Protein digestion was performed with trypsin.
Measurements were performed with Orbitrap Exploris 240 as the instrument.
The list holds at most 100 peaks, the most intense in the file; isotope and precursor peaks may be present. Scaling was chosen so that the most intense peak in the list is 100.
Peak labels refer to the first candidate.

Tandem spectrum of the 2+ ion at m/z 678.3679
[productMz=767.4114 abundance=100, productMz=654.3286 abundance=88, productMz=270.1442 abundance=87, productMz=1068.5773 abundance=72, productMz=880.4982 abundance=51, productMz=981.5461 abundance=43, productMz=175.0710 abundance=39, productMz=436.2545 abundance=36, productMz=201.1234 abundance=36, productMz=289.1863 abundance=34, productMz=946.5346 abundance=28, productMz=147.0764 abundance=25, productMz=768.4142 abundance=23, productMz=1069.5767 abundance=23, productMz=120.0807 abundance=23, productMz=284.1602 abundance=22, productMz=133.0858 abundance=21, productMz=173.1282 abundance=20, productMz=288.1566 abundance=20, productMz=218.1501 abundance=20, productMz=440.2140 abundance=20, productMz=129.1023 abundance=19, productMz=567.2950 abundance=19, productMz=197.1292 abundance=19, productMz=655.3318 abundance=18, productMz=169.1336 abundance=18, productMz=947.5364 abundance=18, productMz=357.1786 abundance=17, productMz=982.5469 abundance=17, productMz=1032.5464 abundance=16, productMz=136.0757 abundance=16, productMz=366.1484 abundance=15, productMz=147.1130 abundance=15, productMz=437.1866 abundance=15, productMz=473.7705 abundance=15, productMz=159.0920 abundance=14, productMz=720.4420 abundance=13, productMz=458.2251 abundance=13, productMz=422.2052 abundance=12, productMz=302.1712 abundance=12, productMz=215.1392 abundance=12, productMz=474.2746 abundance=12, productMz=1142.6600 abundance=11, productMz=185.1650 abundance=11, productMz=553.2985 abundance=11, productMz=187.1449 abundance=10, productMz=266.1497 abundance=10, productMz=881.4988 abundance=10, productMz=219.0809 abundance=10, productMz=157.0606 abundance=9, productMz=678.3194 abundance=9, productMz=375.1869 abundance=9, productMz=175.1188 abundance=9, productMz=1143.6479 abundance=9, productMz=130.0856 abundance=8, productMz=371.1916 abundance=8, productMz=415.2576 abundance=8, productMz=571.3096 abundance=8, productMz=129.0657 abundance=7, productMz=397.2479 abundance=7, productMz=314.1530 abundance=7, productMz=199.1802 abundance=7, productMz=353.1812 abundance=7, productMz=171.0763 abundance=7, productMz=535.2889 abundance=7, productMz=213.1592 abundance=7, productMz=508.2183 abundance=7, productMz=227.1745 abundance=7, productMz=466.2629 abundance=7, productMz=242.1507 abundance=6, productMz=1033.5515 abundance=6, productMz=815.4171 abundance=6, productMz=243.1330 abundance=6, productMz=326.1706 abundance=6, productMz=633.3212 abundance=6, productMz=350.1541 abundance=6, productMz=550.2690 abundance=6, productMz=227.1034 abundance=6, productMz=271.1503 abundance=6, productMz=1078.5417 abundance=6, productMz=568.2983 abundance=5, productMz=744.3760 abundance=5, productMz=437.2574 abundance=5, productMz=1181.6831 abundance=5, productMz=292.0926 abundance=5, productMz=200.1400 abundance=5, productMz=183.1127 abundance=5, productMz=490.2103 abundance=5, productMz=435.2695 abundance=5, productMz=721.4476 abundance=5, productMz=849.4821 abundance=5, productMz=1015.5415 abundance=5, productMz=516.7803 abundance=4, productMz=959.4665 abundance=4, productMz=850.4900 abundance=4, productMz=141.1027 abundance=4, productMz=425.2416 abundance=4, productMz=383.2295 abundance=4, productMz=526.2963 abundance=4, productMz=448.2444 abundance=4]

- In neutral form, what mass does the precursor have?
  Applying (m/z − 1.00728) × 2 yields 1354.721 Da.

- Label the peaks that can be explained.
  147.1130	y(1)+ +K
218.1501	y(2)+ +A
289.1863	y(3)+ +A
436.2545	y(4)+ +F
567.2950	y(5)+ +M
654.3286	y(6)+ +S
767.4114	y(7)+ +I
880.4982	y(8)+ +L
981.5461	y(9)+ +T
1068.5773	y(10)+ +S
175.0710	b(2)+ +SS
288.1566	b(3)+ +L
375.1869	b(4)+ +S
129.1023	y(1)-H2O+
130.0856	y(1)-NH3+
200.1400	y(2)-H2O+
201.1234	y(2)-NH3+
550.2690	y(5)-NH3+
157.0606	b(2)-H2O+
270.1442	b(3)-H2O+
357.1786	b(4)-H2O+
458.2251	b(5)-H2O+
571.3096	b(6)-H2O+
147.0764	a(2)+
187.1449	internal-TL-CO
197.1292	internal-TL-H2O
199.1802	internal-LI-CO
215.1392	internal-TL
219.0809	internal-SM
227.1745	internal-LI
284.1602	internal-LST-H2O
302.1712	internal-LST
350.1541	internal-MFA
366.1484	internal-SMF
415.2576	internal-LSTL
437.1866	internal-SMFA
120.0807	imm. F
271.1503	b(3)-H2O+ isotope
437.2574	y(4)+ isotope
568.2983	y(5)+ isotope
655.3318	y(6)+ isotope
768.4142	y(7)+ isotope
881.4988	y(8)+ isotope
982.5469	y(9)+ isotope
1069.5767	y(10)+ isotope

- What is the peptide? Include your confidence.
  SSLSTLISMFAAK - 0.99

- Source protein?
  Peroxidase (OLEA9_A000398, A0A8S0QYF1), residues 166 to 178.

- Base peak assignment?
  Ion y(7)+ is the peak at m/z 767.4114: the last 7 residues (ISMFAAK), charge 1+.

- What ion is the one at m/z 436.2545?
  m/z 436.2545 is identified as y(4)+, representing the last 4 residues (FAAK), charge 1+.